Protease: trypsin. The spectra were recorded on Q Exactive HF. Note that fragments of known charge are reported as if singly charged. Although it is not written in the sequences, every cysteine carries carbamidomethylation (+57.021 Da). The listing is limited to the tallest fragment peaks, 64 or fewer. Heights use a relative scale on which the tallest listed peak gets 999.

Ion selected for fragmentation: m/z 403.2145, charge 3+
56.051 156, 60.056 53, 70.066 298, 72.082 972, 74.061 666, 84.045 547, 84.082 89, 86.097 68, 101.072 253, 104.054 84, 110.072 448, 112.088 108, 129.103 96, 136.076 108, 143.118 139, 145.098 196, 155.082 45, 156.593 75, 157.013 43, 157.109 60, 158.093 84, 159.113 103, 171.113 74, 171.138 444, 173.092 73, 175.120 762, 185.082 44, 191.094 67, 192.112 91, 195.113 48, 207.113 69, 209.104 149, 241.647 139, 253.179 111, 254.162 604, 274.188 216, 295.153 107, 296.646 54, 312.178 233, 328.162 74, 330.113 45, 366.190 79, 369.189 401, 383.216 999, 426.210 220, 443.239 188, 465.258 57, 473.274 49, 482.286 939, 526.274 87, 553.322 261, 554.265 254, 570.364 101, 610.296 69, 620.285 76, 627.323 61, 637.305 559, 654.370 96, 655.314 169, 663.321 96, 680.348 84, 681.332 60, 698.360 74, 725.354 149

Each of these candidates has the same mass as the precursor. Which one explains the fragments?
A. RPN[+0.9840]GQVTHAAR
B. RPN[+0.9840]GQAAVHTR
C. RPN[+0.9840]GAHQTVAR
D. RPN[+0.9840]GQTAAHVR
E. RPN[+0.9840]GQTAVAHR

Candidate E, RPN[+0.9840]GQTAVAHR. Matched b and y ions by option: 7 for A, 8 for B, 5 for C, 13 for D and 16 for E.

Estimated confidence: 0.98
Identified fragments:
P immonium 70.07
V immonium 72.08
T immonium 74.06
Q-NH3 immonium 84.05
Q immonium 101.07
H immonium 110.07
R-NH3 immonium 112.09
int. AV-CO 143.12
int. TA-CO 145.10
int. TA-H2O 155.08
y2^2 156.59
y1-H2O 157.11
y1-NH3 158.09
int. AV 171.11
int. TA 173.09
y1 175.12
y3^2 192.11
int. AH 209.10
y4^2 241.65
b2 254.16
y2-NH3 295.15
y2 312.18
b6^2 328.16
y3-NH3 366.19
b3 369.19
y3 383.22
b4 426.21
y4-NH3 465.26
y4 482.29
y10^2 526.27
y5 553.32
b5 554.27
a6 627.32
b6-H2O 637.31
y6 654.37
b6 655.31